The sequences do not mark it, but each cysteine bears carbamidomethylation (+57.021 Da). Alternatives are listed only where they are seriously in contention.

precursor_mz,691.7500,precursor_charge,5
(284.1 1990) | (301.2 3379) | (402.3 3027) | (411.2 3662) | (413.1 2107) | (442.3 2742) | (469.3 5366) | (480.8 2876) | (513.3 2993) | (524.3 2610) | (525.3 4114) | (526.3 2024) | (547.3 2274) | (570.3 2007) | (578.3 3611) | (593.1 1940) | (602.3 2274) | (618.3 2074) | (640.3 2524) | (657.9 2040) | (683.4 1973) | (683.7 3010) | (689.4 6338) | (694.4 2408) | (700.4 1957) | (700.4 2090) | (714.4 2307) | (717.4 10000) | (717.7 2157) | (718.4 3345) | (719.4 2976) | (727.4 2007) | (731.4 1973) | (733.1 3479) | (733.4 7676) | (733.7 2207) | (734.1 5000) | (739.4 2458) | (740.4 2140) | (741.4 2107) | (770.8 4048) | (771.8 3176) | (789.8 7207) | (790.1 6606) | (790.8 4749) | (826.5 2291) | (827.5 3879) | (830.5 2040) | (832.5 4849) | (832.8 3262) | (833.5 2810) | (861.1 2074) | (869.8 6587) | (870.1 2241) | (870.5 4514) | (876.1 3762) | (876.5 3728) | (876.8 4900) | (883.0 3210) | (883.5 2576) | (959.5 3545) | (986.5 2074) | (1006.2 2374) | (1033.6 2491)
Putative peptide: no reliable match
Neutral mass: 3453.714 Da

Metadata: The sample was sourced from Saccharomyces cerevisiae. Sample details: strain: BY4741; material: isolated vacuoles; genotype: vps35 deletion; time: stationary phase. Enzyme: trypsin. MS2 resolution: low (0.5 m/z tolerance).